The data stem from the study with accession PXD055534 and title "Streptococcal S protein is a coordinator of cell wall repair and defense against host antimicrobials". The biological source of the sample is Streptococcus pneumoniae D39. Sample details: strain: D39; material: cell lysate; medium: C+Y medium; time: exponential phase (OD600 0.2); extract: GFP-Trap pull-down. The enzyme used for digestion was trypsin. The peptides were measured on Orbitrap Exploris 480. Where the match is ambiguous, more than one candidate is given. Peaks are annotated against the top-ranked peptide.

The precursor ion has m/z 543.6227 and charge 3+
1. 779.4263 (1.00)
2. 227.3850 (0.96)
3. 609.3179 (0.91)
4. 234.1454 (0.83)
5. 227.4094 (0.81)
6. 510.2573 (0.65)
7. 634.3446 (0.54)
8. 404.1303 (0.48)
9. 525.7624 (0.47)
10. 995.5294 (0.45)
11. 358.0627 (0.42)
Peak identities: 779.43 is y7; 609.32 is y5; 234.15 is y2; 510.26 is y4; 634.34 is b6
Suggested sequence: KAGITYSEGLVFESK
ID confidence: 90%
Alternatives: none found
PTMs: none
Elemental formula: C74H117N17O24
Calculated monoisotopic mass: 1627.8457 Da
Cleavages seen: 5 of 14
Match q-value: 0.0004
Source protein: Catabolite control protein A (ccpA, A0A0H2ZQ65)
Organism: Streptococcus pneumoniae
Precursor neutral mass: 1627.846 Da